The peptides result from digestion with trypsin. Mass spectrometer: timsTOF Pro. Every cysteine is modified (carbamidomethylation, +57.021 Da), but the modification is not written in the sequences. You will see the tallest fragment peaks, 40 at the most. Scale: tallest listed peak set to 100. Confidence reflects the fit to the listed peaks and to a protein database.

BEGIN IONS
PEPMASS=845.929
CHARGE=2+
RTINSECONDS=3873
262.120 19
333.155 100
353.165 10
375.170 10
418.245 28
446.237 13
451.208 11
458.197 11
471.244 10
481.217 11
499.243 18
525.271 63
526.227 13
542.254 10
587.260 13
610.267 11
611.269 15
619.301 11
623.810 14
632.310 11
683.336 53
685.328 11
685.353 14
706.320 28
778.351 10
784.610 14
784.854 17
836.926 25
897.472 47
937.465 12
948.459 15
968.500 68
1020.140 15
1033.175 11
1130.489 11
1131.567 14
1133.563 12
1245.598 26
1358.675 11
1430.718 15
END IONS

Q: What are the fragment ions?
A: {"y(5)": 525.27, "y(7)": 683.34, "y(9)": 897.47, "y(10)": 968.50, "y(11)": 1131.57, "y(12)": 1245.60, "y(13)": 1358.68, "b(2)": 262.12, "b(3)": 333.16, "b(4)": 446.24, "b(6)-NH3": 706.32, "a(4)": 418.25, "p-H2O++": 836.93}

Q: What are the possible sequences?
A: FNAINYATISAYGGTK
Certainty: 0.99